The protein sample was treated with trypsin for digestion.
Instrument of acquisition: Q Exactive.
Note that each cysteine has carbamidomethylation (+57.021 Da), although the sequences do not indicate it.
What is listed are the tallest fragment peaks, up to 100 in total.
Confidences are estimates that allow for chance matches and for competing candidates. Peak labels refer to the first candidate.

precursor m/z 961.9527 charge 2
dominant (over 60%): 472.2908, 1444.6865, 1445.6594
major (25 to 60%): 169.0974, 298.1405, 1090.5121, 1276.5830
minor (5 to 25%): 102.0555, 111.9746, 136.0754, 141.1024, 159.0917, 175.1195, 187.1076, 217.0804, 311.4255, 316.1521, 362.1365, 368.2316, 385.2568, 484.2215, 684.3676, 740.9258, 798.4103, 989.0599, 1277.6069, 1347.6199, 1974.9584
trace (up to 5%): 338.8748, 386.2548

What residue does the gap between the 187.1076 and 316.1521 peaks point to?
It works out to 129.0445, which fits glutamate (E) (residue mass 129.0426).

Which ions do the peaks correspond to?
y12 = 1444.6865 | y4 = 472.2908 | b3-18 = 298.1405 | b2-18 = 169.0974 | y10 = 1276.5830 | y9 = 1090.5121 | immonium W = 159.0917 | y11 = 1347.6199 | immonium Y = 136.0754 | y7 = 798.4103 | immonium E = 102.0555 | b2 = 187.1076 | y6 = 684.3676 | y3 = 385.2568 | PAWE internal = 484.2215 | y1 = 175.1195 | SE internal = 217.0804 | b3 = 316.1521 | y3-17 = 368.2316

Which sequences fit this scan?
VSEYPAWEYNPDSPIR 99%

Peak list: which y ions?
y1, y3, y4, y6, y7, y9, y10, y11 and y12.

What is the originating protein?
Cytosol non-specific dipeptidase (TPE_1481, S6A3Z7, Treponema pedis), residues 390 to 405.